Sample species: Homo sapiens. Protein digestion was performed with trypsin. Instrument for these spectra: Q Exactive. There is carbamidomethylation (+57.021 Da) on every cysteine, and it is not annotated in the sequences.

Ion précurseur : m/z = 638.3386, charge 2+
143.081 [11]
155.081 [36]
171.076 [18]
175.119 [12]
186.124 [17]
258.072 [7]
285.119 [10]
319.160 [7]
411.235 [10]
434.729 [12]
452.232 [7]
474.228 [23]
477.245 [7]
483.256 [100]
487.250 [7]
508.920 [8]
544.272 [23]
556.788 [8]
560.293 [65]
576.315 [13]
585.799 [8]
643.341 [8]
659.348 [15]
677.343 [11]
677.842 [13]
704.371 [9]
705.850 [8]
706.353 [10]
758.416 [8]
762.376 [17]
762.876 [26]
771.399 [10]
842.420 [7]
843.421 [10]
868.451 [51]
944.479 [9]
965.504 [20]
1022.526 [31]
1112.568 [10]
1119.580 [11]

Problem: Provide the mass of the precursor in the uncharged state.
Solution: 1274.663 Da, from (m/z − 1.00728) × 2.

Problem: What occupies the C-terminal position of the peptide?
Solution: It is aspartate (D).

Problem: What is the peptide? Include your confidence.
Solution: GVPGPPGAVGPAGKD
Probability correct: 99%

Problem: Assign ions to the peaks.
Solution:
y11^2	483.256
y13^2	560.293
y10	868.451
int. PG	155.081
y12	1022.526
y6	544.272
y11	965.504
int. GK	186.124
y10^2	434.729
y13	1119.580
y9	771.399
y7	643.341
y3	319.160
y5	487.250
int. PGPPGA	477.245

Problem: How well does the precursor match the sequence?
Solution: The computed m/z is 638.3382; the error is therefore +0.6 ppm.

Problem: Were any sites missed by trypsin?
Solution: 1; cleavage was missed after K14.